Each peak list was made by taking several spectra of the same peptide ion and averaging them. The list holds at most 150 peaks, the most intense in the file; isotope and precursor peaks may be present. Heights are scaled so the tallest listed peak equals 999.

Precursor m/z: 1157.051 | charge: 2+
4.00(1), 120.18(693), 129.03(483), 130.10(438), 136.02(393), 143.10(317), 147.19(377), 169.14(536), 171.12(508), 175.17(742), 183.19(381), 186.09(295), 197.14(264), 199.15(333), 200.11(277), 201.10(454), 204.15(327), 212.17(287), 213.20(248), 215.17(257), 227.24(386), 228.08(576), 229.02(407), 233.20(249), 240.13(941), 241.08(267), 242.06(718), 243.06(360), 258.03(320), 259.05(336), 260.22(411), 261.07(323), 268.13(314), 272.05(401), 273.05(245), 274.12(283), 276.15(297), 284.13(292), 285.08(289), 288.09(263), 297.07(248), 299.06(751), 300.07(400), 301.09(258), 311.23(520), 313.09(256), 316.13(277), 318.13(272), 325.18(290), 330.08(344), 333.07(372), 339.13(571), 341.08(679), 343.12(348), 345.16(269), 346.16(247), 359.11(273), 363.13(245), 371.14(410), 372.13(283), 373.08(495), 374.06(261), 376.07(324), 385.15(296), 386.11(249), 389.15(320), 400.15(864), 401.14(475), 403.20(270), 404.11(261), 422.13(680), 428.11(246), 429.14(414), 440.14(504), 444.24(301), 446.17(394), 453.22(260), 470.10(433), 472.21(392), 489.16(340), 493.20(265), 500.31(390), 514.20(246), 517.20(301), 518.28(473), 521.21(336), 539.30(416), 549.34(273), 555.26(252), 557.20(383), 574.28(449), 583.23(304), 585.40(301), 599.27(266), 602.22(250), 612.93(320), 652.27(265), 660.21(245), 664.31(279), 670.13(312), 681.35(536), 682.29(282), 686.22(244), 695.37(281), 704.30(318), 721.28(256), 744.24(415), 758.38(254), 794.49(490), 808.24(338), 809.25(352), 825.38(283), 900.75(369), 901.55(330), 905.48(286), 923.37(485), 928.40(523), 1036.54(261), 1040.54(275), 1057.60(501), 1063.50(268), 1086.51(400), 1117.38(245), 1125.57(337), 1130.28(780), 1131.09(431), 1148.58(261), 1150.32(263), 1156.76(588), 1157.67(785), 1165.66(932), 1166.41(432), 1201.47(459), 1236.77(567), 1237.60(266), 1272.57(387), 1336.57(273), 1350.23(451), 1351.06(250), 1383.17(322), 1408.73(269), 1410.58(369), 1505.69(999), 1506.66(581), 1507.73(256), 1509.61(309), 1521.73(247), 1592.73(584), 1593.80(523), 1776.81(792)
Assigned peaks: 147.19 [y1+ +K] | 260.22 [y2+ +I] | 389.15 [y3+ +E] | 518.28 [y4+ +E] | 681.35 [y5+ +Y] | 794.49 [y6+ +L] | 923.37 [y7+ +E] | 1036.54 [y8+ +I] | 1165.66 [y9+ +E] | 1408.73 [y11+ +NE] | 1505.69 [y12+ +P] | 1592.73 [y13+ +S] | 228.08 [b2+ +LN] | 299.06 [b3+ +A] | 446.17 [b4+ +M[+15.9949]] | 517.20 [b5+ +A] | 574.28 [b6+ +G] | 721.28 [b7+ +F] | 808.24 [b8+ +S] | 905.48 [b9+ +P] | 129.03 [y1-H2O+] | 664.31 [y5-NH3+] | 428.11 [b4-H2O+] | 429.14 [b4-NH3+] | 557.20 [b6-NH3+] | 704.30 [b7-NH3+] | 120.18 [imm(F)] | 136.02 [imm(Y)] | 682.29 [y5+ isotope] | 1506.66 [y12+ isotope] | 1593.80 [y13+ isotope]
Best match: LNAM[+15.9949]AGFSPNEEIELYEEIK (99%)
Bonds covered: 17 of 19; Order not fixed by the main ion series: L1-N2, N10-E11

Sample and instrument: Sample: Zea mays. The experiment used HCD for fragmentation. MS2 resolution: low (0.5 m/z tolerance).